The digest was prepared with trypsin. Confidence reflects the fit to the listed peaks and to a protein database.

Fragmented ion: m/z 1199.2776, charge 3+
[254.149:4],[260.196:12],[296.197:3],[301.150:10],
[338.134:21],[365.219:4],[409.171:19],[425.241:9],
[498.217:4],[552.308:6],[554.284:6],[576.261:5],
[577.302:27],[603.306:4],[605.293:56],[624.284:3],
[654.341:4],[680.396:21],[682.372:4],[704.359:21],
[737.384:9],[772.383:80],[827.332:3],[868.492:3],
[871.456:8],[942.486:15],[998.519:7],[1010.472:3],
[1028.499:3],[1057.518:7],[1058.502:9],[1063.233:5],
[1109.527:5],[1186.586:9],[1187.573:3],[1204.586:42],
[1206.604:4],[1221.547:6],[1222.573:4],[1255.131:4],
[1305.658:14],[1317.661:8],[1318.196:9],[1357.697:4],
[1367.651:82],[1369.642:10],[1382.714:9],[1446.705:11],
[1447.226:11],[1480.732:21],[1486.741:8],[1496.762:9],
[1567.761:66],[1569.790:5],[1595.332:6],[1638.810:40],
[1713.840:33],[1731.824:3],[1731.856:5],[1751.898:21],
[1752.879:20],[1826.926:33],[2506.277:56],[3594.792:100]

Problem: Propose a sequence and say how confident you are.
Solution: (-17.03)-QEPAPVVEEKPAVESGTIIASIYFDFDKYEIK
Chance of being right: 99%

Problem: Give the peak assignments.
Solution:
m/z 260.196: y2
m/z 680.396: y5
m/z 942.486: y7
m/z 1057.518: y8
m/z 1204.586: y9
m/z 1367.651: y10
m/z 1480.732: y11
m/z 1567.761: y12
m/z 1638.810: y13
m/z 1751.898: y14
m/z 2506.277: y22
m/z 338.134: b3
m/z 409.171: b4
m/z 605.293: b6
m/z 704.359: b7
m/z 1357.697: b13
m/z 1486.741: b14
m/z 1186.586: y9-H2O
m/z 1713.840: b17-H2O
m/z 1826.926: b18-H2O
m/z 296.197: int PVV
m/z 365.219: int PAPV
m/z 425.241: int PVVE
m/z 554.284: int PVVEE
m/z 682.372: int PVVEEK